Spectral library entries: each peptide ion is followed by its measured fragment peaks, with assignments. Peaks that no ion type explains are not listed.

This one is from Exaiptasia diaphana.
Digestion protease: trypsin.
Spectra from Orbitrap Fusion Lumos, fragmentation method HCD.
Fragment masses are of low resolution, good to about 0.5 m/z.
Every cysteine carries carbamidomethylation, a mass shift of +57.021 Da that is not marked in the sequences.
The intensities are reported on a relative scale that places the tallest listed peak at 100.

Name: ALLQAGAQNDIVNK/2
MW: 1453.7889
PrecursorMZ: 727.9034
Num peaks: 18
129.1 100 y1-H2O
147.1 40 y1
157.1 34 a2
185.1 69 b2
261.1 33 y2
298.2 31 b3
360.2 29 y3
497.2 21 b5
570.3 29 y5-H2O or y11-H2O 2+
692.3 26 y13 2+
702.3 26 y6
719.0 53 parent-H2O 2+
830.4 24 y7
958.4 78 y9
959.3 33 y9 M+1
1029.4 82 y10
1030.4 39 y10 M+1
1157.4 23 y11
Confidence in the match: 0.99